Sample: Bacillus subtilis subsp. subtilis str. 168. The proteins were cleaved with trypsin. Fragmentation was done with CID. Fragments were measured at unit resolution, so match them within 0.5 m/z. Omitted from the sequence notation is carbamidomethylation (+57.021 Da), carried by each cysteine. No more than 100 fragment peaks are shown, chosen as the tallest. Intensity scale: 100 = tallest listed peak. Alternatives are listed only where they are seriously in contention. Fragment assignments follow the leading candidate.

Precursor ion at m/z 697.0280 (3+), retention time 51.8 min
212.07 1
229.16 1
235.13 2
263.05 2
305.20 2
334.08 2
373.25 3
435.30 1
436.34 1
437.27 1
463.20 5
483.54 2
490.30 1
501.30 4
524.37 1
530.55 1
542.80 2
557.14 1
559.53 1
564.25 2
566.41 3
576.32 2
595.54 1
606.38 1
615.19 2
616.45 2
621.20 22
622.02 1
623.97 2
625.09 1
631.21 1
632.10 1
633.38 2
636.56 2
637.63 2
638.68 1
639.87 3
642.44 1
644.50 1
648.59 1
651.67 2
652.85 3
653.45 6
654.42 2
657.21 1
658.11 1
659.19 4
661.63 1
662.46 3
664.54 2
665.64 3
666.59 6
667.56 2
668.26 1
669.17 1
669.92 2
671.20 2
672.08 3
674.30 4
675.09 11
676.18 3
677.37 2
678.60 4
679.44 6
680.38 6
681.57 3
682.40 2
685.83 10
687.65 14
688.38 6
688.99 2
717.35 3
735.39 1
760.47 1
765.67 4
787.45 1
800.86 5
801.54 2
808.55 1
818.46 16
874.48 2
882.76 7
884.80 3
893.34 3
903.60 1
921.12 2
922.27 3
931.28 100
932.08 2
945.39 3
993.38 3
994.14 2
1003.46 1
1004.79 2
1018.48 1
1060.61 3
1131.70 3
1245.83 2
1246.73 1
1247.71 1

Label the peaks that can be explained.
765.67 -> y14²⁺ | 800.86 -> y15²⁺ +A | 882.76 -> y16²⁺ +Y | 931.28 -> y17²⁺ +P | 621.20 -> y17³⁺ | 674.30 -> b6 | 717.35 -> y7-H2O

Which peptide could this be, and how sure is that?
NNPYANIIAVRKGEEDSAK - 0.99

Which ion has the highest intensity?
m/z 931.28 is y17²⁺: the last 17 residues (PYANIIAVRKGEEDSAK), charge 2+.

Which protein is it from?
Methionine-binding lipoprotein MetQ (metQ, O32167), residues 226 to 244.